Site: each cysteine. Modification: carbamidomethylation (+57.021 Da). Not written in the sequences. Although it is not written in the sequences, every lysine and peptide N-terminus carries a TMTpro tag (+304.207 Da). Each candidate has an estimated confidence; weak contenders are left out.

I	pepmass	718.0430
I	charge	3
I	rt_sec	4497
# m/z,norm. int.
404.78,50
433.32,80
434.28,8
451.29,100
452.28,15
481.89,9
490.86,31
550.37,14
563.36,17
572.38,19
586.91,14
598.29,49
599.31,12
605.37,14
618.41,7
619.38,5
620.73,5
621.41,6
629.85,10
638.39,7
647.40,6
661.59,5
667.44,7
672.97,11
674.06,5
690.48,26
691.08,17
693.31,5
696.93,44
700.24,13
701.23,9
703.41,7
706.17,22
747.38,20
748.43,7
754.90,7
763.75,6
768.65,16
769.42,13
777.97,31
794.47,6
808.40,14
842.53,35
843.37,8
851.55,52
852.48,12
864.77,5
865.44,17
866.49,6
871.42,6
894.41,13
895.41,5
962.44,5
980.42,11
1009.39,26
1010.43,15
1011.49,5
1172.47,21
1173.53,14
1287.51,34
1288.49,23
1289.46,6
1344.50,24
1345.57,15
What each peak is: {"y_1": 451.29, "y_2": 598.29, "y_4": 808.40, "y_4++": 404.78, "y_5": 865.44, "y_6": 980.42, "y_6++": 490.86, "y_7++": 572.38, "y_8++": 629.85, "y_9++": 703.41, "b_3": 618.41, "b_4": 747.38, "b_5": 894.41, "b_6": 1009.39, "b_7": 1172.47, "b_7++": 586.91, "b_8": 1287.51, "b_9": 1344.50, "b_9++": 672.97, "b_11++": 777.97, "b_12++": 851.55, "y_3-H2O": 693.31, "y_6-H2O": 962.44, "y_6-H2O++": 481.89, "y_7-H2O++": 563.36, "y_8-H2O++": 620.73, "b_12-H2O++": 842.53, "y_5++ or y_1-H2O": 433.32, "y_1 isotope": 452.28, "y_2 isotope": 599.31, "b_4 isotope": 748.43, "y_5 isotope": 866.49, "b_5 isotope": 895.41, "b_6 isotope": 1010.43, "b_7 isotope": 1173.53, "b_8 isotope": 1288.49, "b_9 isotope": 1345.57}
Rank 1: VDVEFDYDGPLM(+15.99)K, probability 99%
Modifications: oxidation on M12 | Elemental formula: C85[13C]14H152N16[15N]4O30S | Matched intensity: 74% | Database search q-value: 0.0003 | Observed mass: 2151.107 Da

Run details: The sample originates from Homo sapiens. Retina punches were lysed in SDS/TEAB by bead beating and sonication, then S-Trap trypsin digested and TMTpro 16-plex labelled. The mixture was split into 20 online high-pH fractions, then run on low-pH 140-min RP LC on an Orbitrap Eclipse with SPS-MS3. Sample conditions: material: retina (macular punch inferior to fovea); mixed in multiplex: post-mortem interval 12 h and 18 h, 7 donors; fraction: high pH fraction 25% acetonitrile. Proteins were proteolysed with trypsin. Acquisition details: instrument Orbitrap Eclipse, fragmentation CID. Fragment m/z values are accurate only to about 0.5.